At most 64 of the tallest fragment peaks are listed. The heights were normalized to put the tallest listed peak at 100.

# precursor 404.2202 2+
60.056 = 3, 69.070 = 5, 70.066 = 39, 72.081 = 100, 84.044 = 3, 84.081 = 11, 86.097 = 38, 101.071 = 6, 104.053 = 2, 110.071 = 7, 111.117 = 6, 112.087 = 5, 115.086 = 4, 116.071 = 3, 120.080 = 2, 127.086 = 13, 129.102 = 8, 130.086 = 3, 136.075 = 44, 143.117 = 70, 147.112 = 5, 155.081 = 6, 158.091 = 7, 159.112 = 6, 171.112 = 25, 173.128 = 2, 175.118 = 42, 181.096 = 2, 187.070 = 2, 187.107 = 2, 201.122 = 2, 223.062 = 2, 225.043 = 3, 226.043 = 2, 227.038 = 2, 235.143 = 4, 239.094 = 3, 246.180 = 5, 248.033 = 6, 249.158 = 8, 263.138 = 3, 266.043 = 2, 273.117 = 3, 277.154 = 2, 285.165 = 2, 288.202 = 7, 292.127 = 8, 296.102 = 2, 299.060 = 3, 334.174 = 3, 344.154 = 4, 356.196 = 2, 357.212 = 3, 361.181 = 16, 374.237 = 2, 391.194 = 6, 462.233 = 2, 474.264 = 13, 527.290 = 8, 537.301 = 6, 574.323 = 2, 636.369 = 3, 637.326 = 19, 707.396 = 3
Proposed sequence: AVYLGER - 0.90
Mods: none
Formula: C36H58N10O11
Bond coverage: 4 of 6
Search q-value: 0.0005
Protein: Putative lipopolysaccharide transport protein B: ATP-binding component of ABC superfamily (lptB, A0A0K2G9P8)
Protein positions: 251-257
Organism: Nitrospira moscoviensis
Neutral mass: 806.426 Da
Order taken from the database: A1-V2, G5-E6
Peaks accounted for:
175.12: y1 +R
361.18: y3 +GE
474.26: y4 +L
637.33: y5 +Y
171.11: b2 +AV
334.17: b3 +Y
158.09: y1-NH3
344.15: y3-NH3
143.12: a2
187.07: internal-GE
235.14: internal-VY-CO
249.16: internal-YL-CO
263.14: internal-VY
277.15: internal-YL
72.08: imm V
84.04: imm E-H2O
86.10: imm L/I
112.09: imm R-NH3
136.08: imm Y

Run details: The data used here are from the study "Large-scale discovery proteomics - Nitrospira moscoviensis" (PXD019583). Species of origin: Nitrospira moscoviensis. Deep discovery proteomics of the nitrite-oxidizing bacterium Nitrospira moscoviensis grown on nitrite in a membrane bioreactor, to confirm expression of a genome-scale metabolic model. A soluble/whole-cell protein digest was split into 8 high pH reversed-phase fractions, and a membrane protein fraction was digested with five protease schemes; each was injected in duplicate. The sample: run type: fraction series; strain: M-1; genome: NZ_CP011801.1; material: cells; medium: NOB mineral salts medium with nitrite; setting: membrane bioreactor, steady state; extract: soluble protein fraction, high pH reversed-phase fractionated; fraction: high pH fraction 3. The protease used was trypsin. Instrument used: Q Exactive.